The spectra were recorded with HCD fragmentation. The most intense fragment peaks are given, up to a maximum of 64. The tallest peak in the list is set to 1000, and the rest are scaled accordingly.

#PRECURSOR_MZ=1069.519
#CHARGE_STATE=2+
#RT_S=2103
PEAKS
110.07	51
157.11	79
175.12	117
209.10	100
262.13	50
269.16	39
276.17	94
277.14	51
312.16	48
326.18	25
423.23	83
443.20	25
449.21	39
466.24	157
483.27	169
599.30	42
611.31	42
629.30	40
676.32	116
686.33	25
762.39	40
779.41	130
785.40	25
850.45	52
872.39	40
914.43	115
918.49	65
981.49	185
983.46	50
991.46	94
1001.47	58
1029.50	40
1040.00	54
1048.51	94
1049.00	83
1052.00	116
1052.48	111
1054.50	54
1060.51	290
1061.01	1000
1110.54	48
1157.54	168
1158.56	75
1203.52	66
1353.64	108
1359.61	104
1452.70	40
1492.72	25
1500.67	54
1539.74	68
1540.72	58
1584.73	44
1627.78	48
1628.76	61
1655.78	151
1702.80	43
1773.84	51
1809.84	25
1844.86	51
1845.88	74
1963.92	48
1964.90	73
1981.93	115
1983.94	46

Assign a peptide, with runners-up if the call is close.
  RHAAYSVGWEMAPAGAPGPGR 99%

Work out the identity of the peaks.
1061.01 precursor-NH3++; 1060.51 precursor-H2O++; 981.49 y11; 483.27 y5; 1157.54 b10; 466.24 y5-NH3; 1655.78 b16; 779.41 y9; 175.12 y1; 1981.93 y20; 914.43 y19-NH3++; 1353.64 y14; 1359.61 b12; 209.10 int(HA); 991.46 y20++; 157.11 y1-H2O; 1964.90 y20-NH3; 1539.74 y16; 850.45 y10; 110.07 immonium H; 1773.84 y18; 1844.86 y19; 277.14 b2-NH3; 1627.78 a16; 312.16 y3-NH3; 1963.92 b20; 1110.54 y12; 1584.73 b15; 1702.80 y17; 599.30 b5; 1452.70 y15; 762.39 y9-NH3; 785.40 b7; 686.33 b6; 1809.84 b18; 443.20 int(HAAY)

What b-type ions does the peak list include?
b5, b6, b7, b10, b12, b15, b16, b18 and b20.

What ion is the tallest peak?
m/z 1061.01 is precursor-NH3++: the whole peptide after loss of ammonia.

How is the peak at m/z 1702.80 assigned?
The ion y17 accounts for m/z 1702.80: the last 17 residues (YSVGWEMAPAGAPGPGR), charge 1+.